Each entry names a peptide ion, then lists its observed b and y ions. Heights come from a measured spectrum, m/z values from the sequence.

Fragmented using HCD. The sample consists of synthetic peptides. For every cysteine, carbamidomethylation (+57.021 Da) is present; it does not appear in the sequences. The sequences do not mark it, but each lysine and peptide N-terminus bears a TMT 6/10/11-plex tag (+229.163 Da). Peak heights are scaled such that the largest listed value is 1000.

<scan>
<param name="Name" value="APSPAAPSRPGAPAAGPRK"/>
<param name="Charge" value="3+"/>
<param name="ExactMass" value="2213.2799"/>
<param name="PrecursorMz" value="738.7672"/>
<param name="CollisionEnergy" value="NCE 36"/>
<mz_values>301.2073 376.2757 398.2601 485.2921 532.8062 575.8483 645.3618 653.3820 724.4191 745.9413 781.4598 793.4360 865.5048 909.0208 920.0130 925.5781 957.5472 1150.6895</mz_values>
<intensity_values>536 159 14 58 174 58 43 58 145 43 29 29 87 29 87 72 1000 246</intensity_values>
<annotation>"b_1" "y_1" "b_2" "b_3" "b_9(2+)" "y_10(2+)" "b_12(2+)" "b_5" "b_6" "y_13(2+)" "y_14(2+)" "b_16(2+)" "y_16(2+)" "y_17(2+)" "b_18(2+)" "y_7" "y_18(2+)" "y_10"</annotation>
</scan>

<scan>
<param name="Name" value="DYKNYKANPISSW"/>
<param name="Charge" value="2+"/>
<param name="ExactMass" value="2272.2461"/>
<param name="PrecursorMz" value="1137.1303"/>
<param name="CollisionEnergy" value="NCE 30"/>
<mz_values>205.0972 345.1971 379.1612 508.2605 589.2980 703.3409 750.4449 785.9634 842.9849 865.5184 883.5037 891.5113 948.0533 965.0353 979.5613 991.5693 1035.0853 1131.6360 1142.6246 1294.6993 1408.7422 1499.8826 1570.9197 1684.9625 1929.0635</mz_values>
<intensity_values>20 110 20 30 160 20 180 190 1000 50 20 230 720 560 40 470 290 50 50 20 30 30 30 80 20</intensity_values>
<annotation>"y_1" "b_1" "y_3" "b_2" "y_5" "y_6" "b_6(2+)" "b_7(2+)" "b_8(2+)" "b_3" "y_11(2+)" "b_9(2+)" "b_10(2+)" "y_12(2+)" "b_4" "b_11(2+)" "b_12(2+)" "y_8" "b_5" "y_9" "y_10" "b_6" "b_7" "b_8" "y_12"</annotation>
</scan>

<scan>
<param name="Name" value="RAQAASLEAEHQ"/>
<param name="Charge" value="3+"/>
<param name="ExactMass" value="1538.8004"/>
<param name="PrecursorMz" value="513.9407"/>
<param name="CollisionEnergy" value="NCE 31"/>
<mz_values>147.0764 284.1353 364.2242 407.7403 464.2823 484.2150 528.8036 564.3221 628.8434 697.3729</mz_values>
<intensity_values>20 90 10 20 40 10 260 270 1000 40</intensity_values>
<annotation>"y_1" "y_2" "b_5(2+)" "b_6(2+)" "b_7(2+)" "y_4" "b_8(2+)" "b_9(2+)" "b_10(2+)" "b_11(2+)"</annotation>
</scan>

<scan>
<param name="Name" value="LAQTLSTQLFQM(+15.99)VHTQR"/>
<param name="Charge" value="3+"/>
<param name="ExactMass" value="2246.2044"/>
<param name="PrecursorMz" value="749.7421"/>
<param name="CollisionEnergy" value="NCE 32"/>
<mz_values>175.1190 271.1457 303.1775 343.2543 394.1976 404.2252 414.2914 458.2269 531.7611 541.2841 542.3500 588.3032 640.3525 643.3976 652.3324 702.8563 746.3723 756.4817 787.3879 843.5137 853.4382 915.4465 922.5005 944.5614 1037.0537 1062.5149 1072.6200 1175.5990 1185.7041 1303.6576 1332.7725 1404.7052 1460.8311 1491.7373</mz_values>
<intensity_values>270 108 243 162 81 648 135 54 216 784 351 81 432 1000 54 54 27 919 324 567 54 459 81 270 27 541 567 216 270 81 108 27 27 54</intensity_values>
<annotation>"y_1" "y_4(2+)" "y_2" "b_1" "y_6(2+)" "y_3" "b_2" "y_7(2+)" "y_8(2+)" "y_4" "b_3" "y_9(2+)" "y_5" "b_4" "y_10(2+)" "y_11(2+)" "y_12(2+)" "b_5" "y_6" "b_6" "y_14(2+)" "y_7" "b_14(2+)" "b_7" "b_16(2+)" "y_8" "b_8" "y_9" "b_9" "y_10" "b_10" "y_11" "b_11" "y_12"</annotation>
</scan>

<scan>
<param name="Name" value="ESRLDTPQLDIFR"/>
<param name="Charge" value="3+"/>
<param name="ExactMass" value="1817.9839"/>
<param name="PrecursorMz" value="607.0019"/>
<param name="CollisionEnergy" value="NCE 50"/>
<mz_values>175.1190 301.6766 322.1874 358.2186 359.2128 415.7321 435.2714 444.7505 446.2448 466.2560 514.7823 550.2984 578.8116 602.3459 663.3824 692.8671 715.4300 791.4410 830.4570 888.4938 989.5414 1104.5684 1156.6160</mz_values>
<intensity_values>1000 350 190 40 340 650 560 40 200 150 20 100 100 80 80 50 30 60 90 130 50 20 30</intensity_values>
<annotation>"y_1" "b_3(2+)" "y_2" "b_4(2+)" "b_1" "b_5(2+)" "y_3" "y_7(2+)" "b_2" "b_6(2+)" "b_7(2+)" "y_4" "b_8(2+)" "b_3" "y_5" "b_10(2+)" "b_4" "y_6" "b_5" "y_7" "y_8" "y_9" "b_8"</annotation>
</scan>

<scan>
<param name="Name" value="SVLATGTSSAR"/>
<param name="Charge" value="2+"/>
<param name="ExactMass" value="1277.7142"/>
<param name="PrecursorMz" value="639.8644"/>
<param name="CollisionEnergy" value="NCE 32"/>
<mz_values>175.1190 246.1561 317.2022 333.1881 416.2707 420.2201 521.2678 529.3547 578.2892 600.3918 679.3369 701.4395 750.3741 758.4610 859.5087 863.4581 946.5406 962.5266 1033.5728 1104.6099</mz_values>
<intensity_values>940 60 730 40 850 60 40 710 280 610 410 350 800 270 310 1000 280 710 260 330</intensity_values>
<annotation>"y_1" "y_2" "b_1" "y_3" "b_2" "y_4" "y_5" "b_3" "y_6" "b_4" "y_7" "b_5" "y_8" "b_6" "b_7" "y_9" "b_8" "y_10" "b_9" "b_10"</annotation>
</scan>

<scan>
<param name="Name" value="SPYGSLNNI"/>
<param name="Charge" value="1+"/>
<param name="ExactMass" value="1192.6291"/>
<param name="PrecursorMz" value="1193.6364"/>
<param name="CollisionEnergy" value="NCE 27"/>
<mz_values>317.2022 360.1878 414.2550 577.3184 617.3253 634.3398 721.3718 780.3887 834.4559 877.4414 948.4988 1062.5417</mz_values>
<intensity_values>380 20 10 330 30 190 340 30 440 1000 380 350</intensity_values>
<annotation>"b_1" "y_3" "b_2" "b_3" "y_6" "b_4" "b_5" "y_7" "b_6" "y_8" "b_7" "b_8"</annotation>
</scan>

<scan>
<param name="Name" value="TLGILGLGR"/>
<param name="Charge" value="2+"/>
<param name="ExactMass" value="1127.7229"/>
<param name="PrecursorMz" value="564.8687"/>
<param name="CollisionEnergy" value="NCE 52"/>
<mz_values>175.1190 232.1404 331.2179 402.2459 444.3019 501.3234 515.3300 614.4075 628.4141 685.4355 727.4915 784.5130 798.5196</mz_values>
<intensity_values>460 110 380 120 230 1000 90 390 20 70 80 60 40</intensity_values>
<annotation>"y_1" "y_2" "b_1" "y_4" "b_2" "b_3" "y_5" "b_4" "y_6" "y_7" "b_5" "b_6" "y_8"</annotation>
</scan>

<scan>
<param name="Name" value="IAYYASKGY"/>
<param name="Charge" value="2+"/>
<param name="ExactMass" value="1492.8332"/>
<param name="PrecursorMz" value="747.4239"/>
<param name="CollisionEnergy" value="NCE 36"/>
<mz_values>343.2543 414.2914 577.3547 596.3605 628.3762 656.8869 683.3926 740.4180 754.4297 811.4551 898.4872 917.4930 1080.5563 1151.5934</mz_values>
<intensity_values>1000 870 750 330 200 100 570 570 680 410 240 570 470 950</intensity_values>
<annotation>"b_1" "b_2" "b_3" "y_3" "b_7(2+)" "b_8(2+)" "y_4" "b_4" "y_5" "b_5" "b_6" "y_6" "y_7" "y_8"</annotation>
</scan>

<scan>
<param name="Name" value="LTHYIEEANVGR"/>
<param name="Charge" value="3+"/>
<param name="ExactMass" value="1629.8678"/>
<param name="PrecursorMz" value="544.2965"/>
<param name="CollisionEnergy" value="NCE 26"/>
<mz_values>175.1190 232.1404 291.1841 331.2088 343.2543 372.7157 429.2578 444.2327 444.3019 445.2518 493.7791 516.2889 525.7643 558.3004 581.3608 593.8189 645.3315 650.8404 700.3746 744.4242 774.3741 857.5082 887.4581 1050.5215</mz_values>
<intensity_values>50 40 510 30 20 990 390 20 90 120 350 300 50 200 750 80 380 50 20 180 1000 30 490 80</intensity_values>
<annotation>"y_1" "y_2" "b_3(2+)" "y_3" "b_1" "b_4(2+)" "b_5(2+)" "y_8(2+)" "b_2" "y_4" "b_6(2+)" "y_5" "y_9(2+)" "b_7(2+)" "b_3" "b_8(2+)" "y_6" "b_9(2+)" "b_10(2+)" "b_4" "y_7" "b_5" "y_8" "y_9"</annotation>
</scan>

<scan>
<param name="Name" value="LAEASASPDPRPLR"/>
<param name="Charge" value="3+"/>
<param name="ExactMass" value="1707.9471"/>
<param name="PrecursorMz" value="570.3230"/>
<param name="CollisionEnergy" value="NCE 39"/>
<mz_values>175.1190 271.1821 319.7085 343.2543 385.2558 414.2914 543.3340 614.3711 638.4097 701.4031 772.4402 859.4723 1071.5520</mz_values>
<intensity_values>40 10 1000 30 70 20 40 30 20 30 20 20 50</intensity_values>
<annotation>"y_1" "y_4(2+)" "y_5(2+)" "b_1" "y_3" "b_2" "b_3" "b_4" "y_5" "b_5" "b_6" "b_7" "b_9"</annotation>
</scan>